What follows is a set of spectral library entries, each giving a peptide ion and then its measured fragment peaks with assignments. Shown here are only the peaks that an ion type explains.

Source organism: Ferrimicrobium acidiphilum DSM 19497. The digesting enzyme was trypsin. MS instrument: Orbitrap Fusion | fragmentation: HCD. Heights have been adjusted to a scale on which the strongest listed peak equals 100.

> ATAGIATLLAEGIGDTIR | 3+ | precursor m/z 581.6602
145.097  7% a2
173.092  11% b2
175.117  7% y1
389.253  10% y3
414.235  10% b5
504.278  21% y4
561.301  100% y5
568.308  13% b7-H2O
674.384  17% y6
681.398  34% b8-H2O
699.407  16% b8
731.407  96% y7
794.485  11% b9-H2O
812.495  10% b9
842.436  9% y8-H2O
860.452  41% y8
931.489  54% y9
1044.561  16% y10
Confidence: high